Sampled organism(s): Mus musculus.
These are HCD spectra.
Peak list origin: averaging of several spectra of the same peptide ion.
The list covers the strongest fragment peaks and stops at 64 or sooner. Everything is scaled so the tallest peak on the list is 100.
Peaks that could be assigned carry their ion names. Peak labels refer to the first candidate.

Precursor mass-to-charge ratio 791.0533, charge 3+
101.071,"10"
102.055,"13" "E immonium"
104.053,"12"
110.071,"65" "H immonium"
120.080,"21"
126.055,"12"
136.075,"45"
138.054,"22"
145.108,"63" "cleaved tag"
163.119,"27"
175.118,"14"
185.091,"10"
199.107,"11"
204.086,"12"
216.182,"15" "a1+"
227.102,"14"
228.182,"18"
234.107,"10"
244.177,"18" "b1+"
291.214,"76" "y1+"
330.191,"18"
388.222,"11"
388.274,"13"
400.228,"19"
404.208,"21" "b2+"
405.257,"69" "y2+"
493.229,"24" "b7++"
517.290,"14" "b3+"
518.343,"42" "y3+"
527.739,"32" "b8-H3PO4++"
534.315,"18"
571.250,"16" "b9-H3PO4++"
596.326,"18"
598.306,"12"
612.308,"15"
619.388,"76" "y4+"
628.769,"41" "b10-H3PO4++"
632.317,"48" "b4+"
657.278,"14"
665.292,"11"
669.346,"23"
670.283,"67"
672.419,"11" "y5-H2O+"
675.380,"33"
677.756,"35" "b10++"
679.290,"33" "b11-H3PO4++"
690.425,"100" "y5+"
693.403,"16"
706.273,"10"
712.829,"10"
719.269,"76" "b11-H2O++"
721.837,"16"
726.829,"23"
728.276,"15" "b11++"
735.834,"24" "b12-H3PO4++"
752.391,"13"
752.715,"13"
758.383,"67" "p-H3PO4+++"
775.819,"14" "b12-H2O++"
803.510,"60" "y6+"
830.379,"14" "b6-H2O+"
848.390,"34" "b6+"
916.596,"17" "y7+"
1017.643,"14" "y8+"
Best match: (itraq4)-VC(cam)IDSEHS(ph)SDTLLATLNK(itraq4), probability 80%; or (itraq4)-VC(cam)IDSEHSS(ph)DTLLATLNK(itraq4), probability 10%; or (itraq4)-VC(cam)IDS(ph)EHSSDTLLATLNK(itraq4), probability 5%
The doubt is over which residue is modified.
Protein match: Copper transport protein ATOX1 (Atox1, O08997)
Protein's organism: Mus musculus